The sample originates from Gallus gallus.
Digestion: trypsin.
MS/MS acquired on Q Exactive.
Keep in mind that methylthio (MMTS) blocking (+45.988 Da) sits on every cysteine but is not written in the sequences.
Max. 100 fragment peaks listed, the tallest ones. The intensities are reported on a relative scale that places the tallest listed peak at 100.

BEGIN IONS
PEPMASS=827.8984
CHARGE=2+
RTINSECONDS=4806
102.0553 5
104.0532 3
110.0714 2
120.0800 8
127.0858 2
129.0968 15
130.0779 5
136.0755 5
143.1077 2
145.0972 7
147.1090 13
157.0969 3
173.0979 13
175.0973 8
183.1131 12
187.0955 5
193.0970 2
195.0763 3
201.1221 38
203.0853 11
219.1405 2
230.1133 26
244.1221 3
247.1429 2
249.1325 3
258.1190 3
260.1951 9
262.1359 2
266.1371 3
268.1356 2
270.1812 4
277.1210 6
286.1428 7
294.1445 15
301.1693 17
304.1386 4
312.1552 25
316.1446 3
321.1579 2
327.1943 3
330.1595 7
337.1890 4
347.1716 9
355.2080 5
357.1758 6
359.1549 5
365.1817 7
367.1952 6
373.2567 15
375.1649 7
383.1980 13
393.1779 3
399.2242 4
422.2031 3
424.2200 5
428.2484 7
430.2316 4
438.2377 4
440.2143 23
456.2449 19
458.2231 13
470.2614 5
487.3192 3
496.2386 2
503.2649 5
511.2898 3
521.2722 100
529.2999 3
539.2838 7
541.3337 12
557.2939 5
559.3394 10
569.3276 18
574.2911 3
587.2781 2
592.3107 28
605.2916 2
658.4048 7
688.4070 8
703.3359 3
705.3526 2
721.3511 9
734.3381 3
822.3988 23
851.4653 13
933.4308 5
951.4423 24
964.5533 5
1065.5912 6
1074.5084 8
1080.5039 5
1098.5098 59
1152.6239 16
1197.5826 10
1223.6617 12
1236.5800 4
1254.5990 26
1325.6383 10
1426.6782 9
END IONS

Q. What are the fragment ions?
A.
367.1952,y3 +GYK
424.2200,y4 +G
521.2722,y5 +P
592.3107,y6 +A
721.3511,y7 +E
822.3988,y8 +T
951.4423,y9 +E
1098.5098,y10 +F
1197.5826,y11 +V
1254.5990,y12 +G
1325.6383,y13 +A
1426.6782,y14 +T
458.2231,b5
557.2939,b6 +V
703.3359,y7-H2O
933.4308,y9-H2O
1080.5039,y10-H2O
1236.5800,y12-H2O
312.1552,b3-H2O
383.1980,b4-H2O
440.2143,b5-H2O
539.2838,b6-H2O
102.0553,a1
201.1221,a2
430.2316,a5
529.2999,a6
157.0969,int GV
230.1133,int TAG
247.1429,int VF
375.1649,int PGGY
120.0800,imm F
136.0755,imm Y

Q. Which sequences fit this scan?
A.
#1 EVTAGVFETEAPGGYK, 0.99

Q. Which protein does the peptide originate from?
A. Glyoxalase domain-containing protein 4 (GLOD4, A0A8V1AKQ0), residues 121 to 136.

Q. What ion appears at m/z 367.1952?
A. The ion y3 gives the peak at m/z 367.1952; it corresponds to the last 3 residues (GYK), charge 1+.